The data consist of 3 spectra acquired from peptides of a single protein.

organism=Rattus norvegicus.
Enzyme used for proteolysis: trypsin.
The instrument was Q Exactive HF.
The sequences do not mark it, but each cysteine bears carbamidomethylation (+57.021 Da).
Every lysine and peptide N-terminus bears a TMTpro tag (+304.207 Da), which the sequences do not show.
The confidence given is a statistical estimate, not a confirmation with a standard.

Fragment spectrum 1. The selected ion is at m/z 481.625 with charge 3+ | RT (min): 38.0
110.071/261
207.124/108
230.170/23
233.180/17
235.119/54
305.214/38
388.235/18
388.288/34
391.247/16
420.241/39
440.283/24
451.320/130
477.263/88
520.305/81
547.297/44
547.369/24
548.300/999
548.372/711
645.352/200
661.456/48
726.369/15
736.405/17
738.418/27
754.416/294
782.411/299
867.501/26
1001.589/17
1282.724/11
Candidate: N(deam)GAPHLPK, 99%
Labelled peaks: imm H 110.071; internal PH-CO 207.124; internal PH 235.119; whole tag 305.214; y4-NH3 2+ 391.247; b1 420.241; y1 451.320; b2 477.263; a3 520.305; b3 548.300; y2 548.372; b4 645.352; y3 661.456; a5 754.416; b5 782.411

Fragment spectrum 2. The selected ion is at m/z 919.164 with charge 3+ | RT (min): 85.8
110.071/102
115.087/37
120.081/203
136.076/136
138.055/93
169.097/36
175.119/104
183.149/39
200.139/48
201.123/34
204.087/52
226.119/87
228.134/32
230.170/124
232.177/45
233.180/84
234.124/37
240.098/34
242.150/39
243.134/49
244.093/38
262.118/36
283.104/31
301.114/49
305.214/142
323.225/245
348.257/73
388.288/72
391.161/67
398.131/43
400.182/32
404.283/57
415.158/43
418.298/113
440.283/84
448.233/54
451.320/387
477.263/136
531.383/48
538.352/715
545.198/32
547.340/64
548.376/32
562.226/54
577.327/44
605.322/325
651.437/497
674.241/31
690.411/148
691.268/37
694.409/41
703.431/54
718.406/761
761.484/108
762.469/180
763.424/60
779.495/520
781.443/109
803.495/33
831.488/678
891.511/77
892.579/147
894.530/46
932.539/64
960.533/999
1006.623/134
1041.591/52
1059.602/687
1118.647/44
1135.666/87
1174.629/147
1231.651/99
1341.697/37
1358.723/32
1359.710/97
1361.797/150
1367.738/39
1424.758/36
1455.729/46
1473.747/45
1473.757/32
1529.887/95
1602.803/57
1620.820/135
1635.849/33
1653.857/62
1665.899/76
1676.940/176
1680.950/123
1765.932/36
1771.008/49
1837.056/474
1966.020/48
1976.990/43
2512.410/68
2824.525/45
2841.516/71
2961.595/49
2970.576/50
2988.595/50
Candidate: GDQILEVN(deam)GQNFENIQLSK, 99%
Labelled peaks: imm F 120.081; internal NI-CO 200.139; internal LS 201.123; internal NI 228.134; internal NF-CO 234.124; internal QI 242.150; internal LE 243.134; internal DQ 244.093; internal NF 262.118; internal N(deam)GQ 301.114; whole tag 305.214; internal NFE 391.161; internal VN(deam)GQ 400.182; internal N(deam)GQN 415.158; y1 451.320; b2 477.263; y2 538.352; a3 577.327; b3 605.322; y3 651.437; a4 690.411; b4 718.406; y4-H2O 761.484; y4-NH3 762.469; y4 779.495; a5 803.495; b5 831.488; y5 892.579; a6 932.539; b6 960.533; y6 1006.623; b7-H2O 1041.591; b7 1059.602; y7-NH3 1118.647; y7 1135.666; b8 1174.629; b9 1231.651; b10-H2O 1341.697; b10 1359.710; b11-H2O 1455.729; b11 1473.747; b12-H2O 1602.803; b12 1620.820; b15 1976.990

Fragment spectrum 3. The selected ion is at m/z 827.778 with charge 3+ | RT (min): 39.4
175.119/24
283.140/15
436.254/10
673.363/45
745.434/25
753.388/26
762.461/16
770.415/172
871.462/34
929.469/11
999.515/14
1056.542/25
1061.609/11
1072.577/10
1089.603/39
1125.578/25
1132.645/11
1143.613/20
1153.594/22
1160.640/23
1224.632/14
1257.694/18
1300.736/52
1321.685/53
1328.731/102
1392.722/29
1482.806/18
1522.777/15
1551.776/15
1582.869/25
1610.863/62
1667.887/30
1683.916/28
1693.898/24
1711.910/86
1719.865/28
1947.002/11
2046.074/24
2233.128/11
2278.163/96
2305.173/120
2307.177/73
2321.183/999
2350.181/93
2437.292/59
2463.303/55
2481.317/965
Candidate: MVARPTEAPAPGQTPPAATASR, 99%
Labelled peaks: y1 175.119; internal PGQ 283.140; b1 436.254; y7 673.363; b4-NH3 745.434; y8-NH3 753.388; b4 762.461; y8 770.415; y9 871.462; y10 999.515; y11 1056.542; a7 1061.609; b7-NH3 1072.577; b7 1089.603; a8 1132.645; b8-NH3 1143.613; y12 1153.594; b8 1160.640; y13 1224.632; b9 1257.694; a10 1300.736; y14 1321.685; b10 1328.731; y15 1392.722; b12 1482.806; a13 1582.869; b13 1610.863; a14 1683.916; b14-H2O 1693.898; b14 1711.910; y18 1719.865; y20 1947.002; y21 2046.074; p 2481.317

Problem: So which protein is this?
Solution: Rap guanine nucleotide exchange factor 2 (Rapgef2, F1M386).

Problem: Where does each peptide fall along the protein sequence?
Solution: GDQILEVNGQNFENIQLSK (430-448), NGAPHLPK (483-490), MVARPTEAPAPGQTPPAATASR (1436-1457).

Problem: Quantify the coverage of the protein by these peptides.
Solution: Residues covered: 49; residues in the protein: 1496; coverage: 3%.